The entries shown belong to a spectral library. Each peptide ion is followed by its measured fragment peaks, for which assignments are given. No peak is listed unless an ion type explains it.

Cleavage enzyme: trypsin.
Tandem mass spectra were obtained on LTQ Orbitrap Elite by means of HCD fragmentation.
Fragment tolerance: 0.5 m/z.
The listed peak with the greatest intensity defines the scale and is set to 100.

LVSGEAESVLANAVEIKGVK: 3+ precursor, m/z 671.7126
185.17 82 a2
213.16 30 b2
300.19 6 b3
303.24 6 y3
431.30 7 y4
479.41 3 y9++
544.37 5 y5
571.49 5 y11++
664.70 10 y13++
728.89 3 y14++
764.72 13 y15++
772.51 7 y7
773.45 8 b8
774.51 3 b8 M+1
829.06 6 y16++
843.55 5 y8
857.75 15 y17++
901.30 100 y18++
950.89 11 y19++
957.60 14 y9
958.61 10 y9 M+1
1028.69 21 y10
1029.67 17 y10 M+1
1141.76 21 y11
1142.72 17 y11 M+1
1240.83 5 y12
1327.84 8 y13
1328.83 7 y13 M+1
Match probability: 99%

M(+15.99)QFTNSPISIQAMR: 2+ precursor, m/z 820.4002
175.12 20 y1
258.12 8 b2-H2O
259.06 17 b2-NH3
276.12 65 b2
306.16 6 y2
359.19 17 y3-H2O
377.20 20 y3
405.17 7 b3-H2O
406.11 8 b3-NH3
423.21 47 b3
424.19 18 b3 M+1
488.32 6 y4-NH3
496.30 7 a4
505.24 22 y4
524.27 14 b4
618.44 13 y5
638.24 8 b5
705.37 39 y6
706.35 8 y6 M+1
725.36 11 b6
811.70 11 p-H2O++
915.58 100 y8
916.53 53 y8 M+1
984.60 6 y9-H2O
1002.58 47 y9
1003.63 27 y9 M+1
1099.62 10 y10-NH3
1116.61 55 y10
1117.59 30 y10 M+1
1217.68 65 y11
1218.68 40 y11 M+1
1347.76 9 y12-NH3
1348.73 7 y12-NH3 M+1
1364.75 51 y12
1365.77 40 y12 M+1
Match probability: 99%

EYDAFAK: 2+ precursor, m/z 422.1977
102.09 12 a1
120.04 27 F immonium
129.12 51 y1-H2O
136.07 77 Y immonium
147.04 75 y1
200.17 15 y2-H2O
218.16 90 y2
265.11 31 a2
275.12 33 b2-H2O
365.19 46 y3
390.03 44 b3-H2O
390.85 10 b3-H2O M+1
436.25 49 y4
437.31 13 y4 M+1
461.15 13 b4-H2O
551.29 100 y5
552.28 19 y5 M+1
Match probability: 99%